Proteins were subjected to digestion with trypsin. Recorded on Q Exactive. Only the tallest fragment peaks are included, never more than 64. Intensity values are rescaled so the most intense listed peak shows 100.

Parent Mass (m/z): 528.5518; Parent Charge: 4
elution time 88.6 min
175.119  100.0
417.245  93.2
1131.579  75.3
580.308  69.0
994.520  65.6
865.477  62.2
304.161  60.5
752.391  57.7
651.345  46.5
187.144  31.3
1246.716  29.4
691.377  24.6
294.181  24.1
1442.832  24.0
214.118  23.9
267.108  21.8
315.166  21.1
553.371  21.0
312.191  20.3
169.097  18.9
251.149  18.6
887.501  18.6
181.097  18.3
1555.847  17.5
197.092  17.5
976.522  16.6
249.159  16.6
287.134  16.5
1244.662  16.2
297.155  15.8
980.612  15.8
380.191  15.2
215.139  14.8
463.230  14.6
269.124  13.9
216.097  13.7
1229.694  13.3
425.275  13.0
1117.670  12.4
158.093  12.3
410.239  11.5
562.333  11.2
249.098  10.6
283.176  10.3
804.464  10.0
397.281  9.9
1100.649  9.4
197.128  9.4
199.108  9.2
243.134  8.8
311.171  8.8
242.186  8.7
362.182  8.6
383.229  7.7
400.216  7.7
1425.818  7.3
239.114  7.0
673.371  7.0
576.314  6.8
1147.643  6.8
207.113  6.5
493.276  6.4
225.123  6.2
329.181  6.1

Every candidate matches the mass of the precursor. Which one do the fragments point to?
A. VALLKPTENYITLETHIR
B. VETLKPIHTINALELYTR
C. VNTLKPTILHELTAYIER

C fits best. Matched b and y ions per candidate: 2 for A, 3 for B and 16 for C.

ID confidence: 99%
Annotated peaks:
* 175.119 = y(1) +R
* 304.161 = y(2) +E
* 417.245 = y(3) +I
* 580.308 = y(4) +Y
* 651.345 = y(5) +A
* 752.391 = y(6) +T
* 865.477 = y(7) +L
* 994.520 = y(8) +E
* 1131.579 = y(9) +H
* 1244.662 = y(10) +L
* 1555.847 = y(13) +PTI
* 214.118 = b(2) +VN
* 315.166 = b(3) +T
* 980.612 = b(9)
* 1117.670 = b(10) +H
* 1246.716 = b(11) +E
* 158.093 = y(1)-NH3
* 287.134 = y(2)-NH3
* 400.216 = y(3)-NH3
* 197.092 = b(2)-NH3
* 297.155 = b(3)-H2O
* 410.239 = b(4)-H2O
* 1100.649 = b(10)-NH3
* 1229.694 = b(11)-NH3
* 1442.832 = b(13)-H2O
* 181.097 = internal PT-H2O
* 187.144 = internal TL-CO
* 197.128 = internal TL-H2O
* 199.108 = internal PT
* 215.139 = internal TL
* 216.097 = internal NT
* 225.123 = internal EL-H2O
* 239.114 = internal HE-CO
* 242.186 = internal LK
* 243.134 = internal EL
* 249.098 = internal HE-H2O
* 251.149 = internal LH
* 267.108 = internal HE
* 294.181 = internal PTI-H2O
* 311.171 = internal NTL-H2O
* 312.191 = internal PTI
* 329.181 = internal NTL
* 362.182 = internal LHE-H2O
* 380.191 = internal LHE
* 425.275 = internal PTIL
* 493.276 = internal ILHE
* 562.333 = internal PTILH
* 691.377 = internal PTILHE